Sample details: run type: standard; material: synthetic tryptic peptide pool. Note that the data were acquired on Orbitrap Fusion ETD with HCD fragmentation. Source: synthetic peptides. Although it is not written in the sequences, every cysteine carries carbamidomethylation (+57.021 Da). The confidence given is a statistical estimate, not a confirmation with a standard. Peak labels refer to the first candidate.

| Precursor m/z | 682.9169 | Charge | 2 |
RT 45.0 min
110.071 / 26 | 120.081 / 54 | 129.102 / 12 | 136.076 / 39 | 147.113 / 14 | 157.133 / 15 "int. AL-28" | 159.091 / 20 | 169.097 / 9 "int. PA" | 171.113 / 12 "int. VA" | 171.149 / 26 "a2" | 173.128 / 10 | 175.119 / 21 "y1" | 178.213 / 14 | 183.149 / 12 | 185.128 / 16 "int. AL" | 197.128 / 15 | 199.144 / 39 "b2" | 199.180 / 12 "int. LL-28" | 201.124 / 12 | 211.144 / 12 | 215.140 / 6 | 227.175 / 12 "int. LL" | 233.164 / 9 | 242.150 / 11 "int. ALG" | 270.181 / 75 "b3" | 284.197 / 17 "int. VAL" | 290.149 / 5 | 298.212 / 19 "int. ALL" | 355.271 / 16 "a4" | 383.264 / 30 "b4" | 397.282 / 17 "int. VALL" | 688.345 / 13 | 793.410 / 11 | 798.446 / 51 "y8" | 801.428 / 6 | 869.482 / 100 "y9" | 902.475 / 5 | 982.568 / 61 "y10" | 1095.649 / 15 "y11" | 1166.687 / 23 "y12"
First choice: VVALLADPALGVAR
Est. probability: 0.90
Next best: none found
Mods: none; Backbone bonds with an ion: 6 of 13; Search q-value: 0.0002; Observed mass: 1363.819 Da; Termini: one end was not made by the enzyme; Residues whose order the peaks leave open: D7-A13